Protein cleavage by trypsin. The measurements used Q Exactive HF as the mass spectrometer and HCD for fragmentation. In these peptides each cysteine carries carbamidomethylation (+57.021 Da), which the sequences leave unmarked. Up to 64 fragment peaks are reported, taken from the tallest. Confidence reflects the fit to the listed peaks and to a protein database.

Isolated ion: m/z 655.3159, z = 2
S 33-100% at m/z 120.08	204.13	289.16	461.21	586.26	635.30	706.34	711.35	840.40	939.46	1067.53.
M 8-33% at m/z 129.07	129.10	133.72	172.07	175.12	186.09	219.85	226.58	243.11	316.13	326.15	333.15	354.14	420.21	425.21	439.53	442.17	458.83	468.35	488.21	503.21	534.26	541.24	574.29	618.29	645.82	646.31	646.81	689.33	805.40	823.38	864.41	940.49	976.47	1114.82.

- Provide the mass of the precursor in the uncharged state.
  First m/z − 1.00728, then × 2: 1308.617 Da.

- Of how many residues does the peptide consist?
  13 residues.

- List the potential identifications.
  GANGAVEHLGDNR
Confidence: 99%

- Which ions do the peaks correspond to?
  - y8, 939.46
- y7, 840.40
- y6, 711.35
- y2, 289.16
- y4, 461.21
- y10, 1067.53
- int AN, 186.09
- precursor-NH3^2+, 646.81
- precursor-H2O^2+, 646.31
- y5, 574.29
- b5-NH3, 354.14
- b2, 129.07
- b3, 243.11
- int NG, 172.07
- y1, 175.12
- b9^2+, 425.21
- y12-NH3^2+, 618.29

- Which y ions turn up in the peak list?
  y1, y2, y4, y5, y6, y7, y8 and y10.